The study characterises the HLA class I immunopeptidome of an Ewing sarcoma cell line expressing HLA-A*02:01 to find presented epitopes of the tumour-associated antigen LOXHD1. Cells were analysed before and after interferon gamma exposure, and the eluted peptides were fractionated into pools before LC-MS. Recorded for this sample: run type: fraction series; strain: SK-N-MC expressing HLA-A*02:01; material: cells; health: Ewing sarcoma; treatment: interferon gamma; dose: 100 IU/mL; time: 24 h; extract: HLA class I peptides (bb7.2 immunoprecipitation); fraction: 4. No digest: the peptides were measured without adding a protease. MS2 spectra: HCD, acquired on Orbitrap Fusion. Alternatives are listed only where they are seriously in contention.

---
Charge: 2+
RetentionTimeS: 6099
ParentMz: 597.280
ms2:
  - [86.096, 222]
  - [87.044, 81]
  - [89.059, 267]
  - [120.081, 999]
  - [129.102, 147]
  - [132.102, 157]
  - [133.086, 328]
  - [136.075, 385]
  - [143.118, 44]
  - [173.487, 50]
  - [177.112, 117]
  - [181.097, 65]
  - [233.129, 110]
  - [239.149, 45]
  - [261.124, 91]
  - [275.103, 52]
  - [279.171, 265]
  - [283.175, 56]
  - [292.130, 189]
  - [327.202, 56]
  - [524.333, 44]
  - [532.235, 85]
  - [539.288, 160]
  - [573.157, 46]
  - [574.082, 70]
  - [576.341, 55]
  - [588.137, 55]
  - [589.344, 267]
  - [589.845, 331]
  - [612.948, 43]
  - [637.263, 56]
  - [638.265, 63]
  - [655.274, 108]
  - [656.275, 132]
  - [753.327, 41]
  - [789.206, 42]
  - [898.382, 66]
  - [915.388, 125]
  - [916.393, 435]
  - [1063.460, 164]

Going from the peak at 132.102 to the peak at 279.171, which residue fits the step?
Peak-to-peak difference 147.069; matches phenylalanine (F), residue mass 147.068.

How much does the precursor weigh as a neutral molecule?
1192.545 Da, i.e. (m/z − 1.00728) × 2.

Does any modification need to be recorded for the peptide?
No modifications to list.

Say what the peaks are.
y1 132.10, y2 279.17, y4 539.29, b2 292.13, b5 655.27, b7 915.39, b2-NH3 275.10, b5-H2O 637.26, internal PY-CO 233.13, internal PY 261.12, immonium L/I 86.10, immonium F 120.08, immonium Y 136.08

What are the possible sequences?
YQFSEPYFL
Certainty: confident

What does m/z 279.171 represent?
That's y2 at m/z 279.171, in other words the last 2 residues (FL), charge 1+.

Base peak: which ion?
m/z 120.081 is due to immonium F, that is, the immonium ion of phenylalanine.

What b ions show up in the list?
b2, b5 and b7.